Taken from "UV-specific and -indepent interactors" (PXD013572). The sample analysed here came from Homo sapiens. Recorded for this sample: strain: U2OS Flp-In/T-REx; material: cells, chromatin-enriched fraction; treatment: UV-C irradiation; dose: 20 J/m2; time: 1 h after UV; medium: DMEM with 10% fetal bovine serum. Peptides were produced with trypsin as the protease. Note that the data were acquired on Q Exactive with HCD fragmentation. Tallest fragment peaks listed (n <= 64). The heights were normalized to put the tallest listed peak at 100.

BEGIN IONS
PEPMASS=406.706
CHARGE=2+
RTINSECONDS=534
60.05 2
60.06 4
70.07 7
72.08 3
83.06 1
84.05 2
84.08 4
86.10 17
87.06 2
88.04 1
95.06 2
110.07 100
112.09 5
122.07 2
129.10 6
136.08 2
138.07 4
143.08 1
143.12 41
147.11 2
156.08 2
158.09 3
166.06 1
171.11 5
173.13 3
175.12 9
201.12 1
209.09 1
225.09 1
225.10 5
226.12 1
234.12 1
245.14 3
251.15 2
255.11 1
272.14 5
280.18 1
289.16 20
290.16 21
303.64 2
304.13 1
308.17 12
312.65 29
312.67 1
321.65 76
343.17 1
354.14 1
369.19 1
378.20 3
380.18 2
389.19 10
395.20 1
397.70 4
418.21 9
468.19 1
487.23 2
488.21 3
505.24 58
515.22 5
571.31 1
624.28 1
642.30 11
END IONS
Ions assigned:
ion	m/z
y1	175.12
y2	289.16
y3	418.21
y4	505.24
y5	642.30
y5^2+	321.65
y6^2+	378.20
b2	171.11
b3	308.17
b4	395.20
y1-NH3	158.09
y2-NH3	272.14
y4-H2O	487.23
y4-NH3	488.21
y5-H2O	624.28
y5-H2O^2+	312.65
y6-H2O^2+	369.19
b3-H2O	290.16
a2	143.12
a3	280.18
precursor-H2O^2+	397.70
int(HS)	225.10
int(LH)	251.15
int(HSE)	354.14
int(HSEN)	468.19
S immonium	60.05
E-H2O immonium	84.05
L/I immonium	86.10
N immonium	87.06
H immonium	110.07
R-NH3 immonium	112.09
Peptide call: GLHSENR
Conf.: high
Share of listed intensity explained: 85%; Cleavages seen: 6 of 6; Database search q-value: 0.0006; Protein: Mitotic interactor and substrate of PLK1 (MISP, Q8IVT2); Organism: Homo sapiens; Precursor neutral mass: 811.397 Da